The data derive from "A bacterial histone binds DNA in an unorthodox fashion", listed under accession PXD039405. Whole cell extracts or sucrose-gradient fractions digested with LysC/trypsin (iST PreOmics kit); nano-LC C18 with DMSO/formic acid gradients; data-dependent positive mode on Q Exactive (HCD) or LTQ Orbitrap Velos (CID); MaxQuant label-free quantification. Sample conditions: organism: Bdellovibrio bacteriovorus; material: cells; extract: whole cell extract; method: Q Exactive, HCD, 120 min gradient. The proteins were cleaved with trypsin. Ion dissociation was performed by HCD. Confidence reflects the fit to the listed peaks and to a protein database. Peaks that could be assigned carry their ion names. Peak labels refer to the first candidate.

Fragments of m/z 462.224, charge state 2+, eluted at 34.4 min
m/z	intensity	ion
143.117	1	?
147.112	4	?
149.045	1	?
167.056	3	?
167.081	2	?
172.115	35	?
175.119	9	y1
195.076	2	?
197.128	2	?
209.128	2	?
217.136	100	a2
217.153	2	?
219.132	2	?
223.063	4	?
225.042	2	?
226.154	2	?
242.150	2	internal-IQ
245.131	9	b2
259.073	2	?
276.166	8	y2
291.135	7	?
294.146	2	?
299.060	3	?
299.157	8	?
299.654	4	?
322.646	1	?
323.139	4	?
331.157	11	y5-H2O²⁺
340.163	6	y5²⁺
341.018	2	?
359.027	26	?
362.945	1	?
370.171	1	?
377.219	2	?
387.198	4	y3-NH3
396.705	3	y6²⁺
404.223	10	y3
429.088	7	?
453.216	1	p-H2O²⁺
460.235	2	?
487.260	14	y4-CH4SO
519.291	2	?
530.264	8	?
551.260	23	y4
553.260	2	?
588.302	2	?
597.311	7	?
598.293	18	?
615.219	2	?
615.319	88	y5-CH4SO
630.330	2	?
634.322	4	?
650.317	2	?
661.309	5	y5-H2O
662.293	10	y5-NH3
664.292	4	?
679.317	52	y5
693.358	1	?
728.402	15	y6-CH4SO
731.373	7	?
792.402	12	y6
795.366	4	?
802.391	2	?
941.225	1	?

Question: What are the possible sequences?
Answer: MIQM[+15.9949]QTR
How sure: very strong, 99%